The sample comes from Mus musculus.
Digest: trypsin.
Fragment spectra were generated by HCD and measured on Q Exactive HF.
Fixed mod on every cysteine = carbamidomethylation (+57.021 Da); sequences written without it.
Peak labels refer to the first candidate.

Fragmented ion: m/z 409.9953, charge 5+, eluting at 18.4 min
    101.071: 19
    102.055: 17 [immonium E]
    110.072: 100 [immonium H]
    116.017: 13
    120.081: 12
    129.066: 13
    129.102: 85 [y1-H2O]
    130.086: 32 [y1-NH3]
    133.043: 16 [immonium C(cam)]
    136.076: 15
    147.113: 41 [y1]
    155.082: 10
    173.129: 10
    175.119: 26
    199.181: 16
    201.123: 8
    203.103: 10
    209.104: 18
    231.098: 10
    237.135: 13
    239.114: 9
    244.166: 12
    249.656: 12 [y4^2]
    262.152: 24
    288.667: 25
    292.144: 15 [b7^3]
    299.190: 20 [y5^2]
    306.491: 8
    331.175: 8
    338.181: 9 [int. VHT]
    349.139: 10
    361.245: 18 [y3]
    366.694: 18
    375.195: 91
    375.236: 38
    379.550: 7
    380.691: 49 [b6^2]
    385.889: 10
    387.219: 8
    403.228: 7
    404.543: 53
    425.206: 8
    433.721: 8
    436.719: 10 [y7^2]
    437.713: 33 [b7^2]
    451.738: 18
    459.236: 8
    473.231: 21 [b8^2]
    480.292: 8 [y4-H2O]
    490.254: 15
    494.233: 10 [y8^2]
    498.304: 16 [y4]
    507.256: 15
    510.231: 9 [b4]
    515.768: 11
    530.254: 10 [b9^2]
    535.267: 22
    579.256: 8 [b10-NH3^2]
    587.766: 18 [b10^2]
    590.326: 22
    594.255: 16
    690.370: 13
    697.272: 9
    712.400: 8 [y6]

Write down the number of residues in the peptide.
Peptide length = 17 residues.

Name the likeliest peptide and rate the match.
HKEDLHNANDCDVHTLK, 99%

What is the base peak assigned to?
Assignment for m/z 110.072: immonium H, i.e. the immonium ion of histidine.

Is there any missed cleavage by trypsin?
Total missed: 1 (after K2).